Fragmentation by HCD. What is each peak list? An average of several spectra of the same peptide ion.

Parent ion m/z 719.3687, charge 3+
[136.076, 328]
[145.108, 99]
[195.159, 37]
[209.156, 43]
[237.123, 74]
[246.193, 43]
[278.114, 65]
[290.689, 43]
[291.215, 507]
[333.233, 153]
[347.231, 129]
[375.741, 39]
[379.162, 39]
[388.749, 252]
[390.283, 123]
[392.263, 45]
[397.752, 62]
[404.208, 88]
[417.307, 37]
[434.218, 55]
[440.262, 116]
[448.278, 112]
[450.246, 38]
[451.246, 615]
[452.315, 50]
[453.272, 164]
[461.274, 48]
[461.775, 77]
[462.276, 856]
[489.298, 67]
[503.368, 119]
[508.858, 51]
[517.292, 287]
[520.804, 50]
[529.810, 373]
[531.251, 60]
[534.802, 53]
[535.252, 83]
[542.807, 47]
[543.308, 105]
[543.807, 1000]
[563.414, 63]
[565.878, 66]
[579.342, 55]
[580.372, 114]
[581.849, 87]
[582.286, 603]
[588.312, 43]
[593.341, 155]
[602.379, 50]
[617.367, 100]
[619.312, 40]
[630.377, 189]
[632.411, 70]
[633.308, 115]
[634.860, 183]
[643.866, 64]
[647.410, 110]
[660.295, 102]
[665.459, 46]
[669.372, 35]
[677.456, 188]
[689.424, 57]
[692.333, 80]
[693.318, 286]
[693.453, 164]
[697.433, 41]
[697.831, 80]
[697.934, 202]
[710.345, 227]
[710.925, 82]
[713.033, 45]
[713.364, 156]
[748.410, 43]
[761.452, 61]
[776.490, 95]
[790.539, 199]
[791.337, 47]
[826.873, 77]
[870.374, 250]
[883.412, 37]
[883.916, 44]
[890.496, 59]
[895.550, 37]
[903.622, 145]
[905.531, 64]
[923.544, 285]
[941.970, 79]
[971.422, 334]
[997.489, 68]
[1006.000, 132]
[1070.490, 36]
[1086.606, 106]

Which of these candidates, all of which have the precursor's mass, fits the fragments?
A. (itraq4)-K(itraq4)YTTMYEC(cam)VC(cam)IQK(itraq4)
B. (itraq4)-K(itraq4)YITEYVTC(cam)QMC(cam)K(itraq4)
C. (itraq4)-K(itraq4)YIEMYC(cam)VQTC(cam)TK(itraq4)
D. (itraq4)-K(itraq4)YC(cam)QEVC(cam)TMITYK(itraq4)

B

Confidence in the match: 99%
Peak identities: 291.215 y1, 451.246 y2, 582.286 y3, 710.345 y4, 870.374 y5, 971.422 y6, 1070.490 y7, 417.307 b1, 209.156 b1^2+, 580.372 b2, 290.689 b2^2+, 693.453 b3, 347.231 b3^2+, 397.752 b4^2+, 923.544 b5, 462.276 b5^2+, 1086.606 b6, 543.807 b6^2+, 593.341 b7^2+, 643.866 b8^2+, 434.218 y2-NH3, 692.333 y4-H2O, 693.318 y4-NH3, 776.490 b4-H2O, 388.749 b4-H2O^2+, 905.531 b5-H2O, 453.272 b5-H2O^2+, 534.802 b6-H2O^2+, 634.860 b8-H2O^2+, 665.459 a3, 895.550 a5, 713.364 precursor-H2O^3+, 136.076 immonium Y, 145.108 intact tag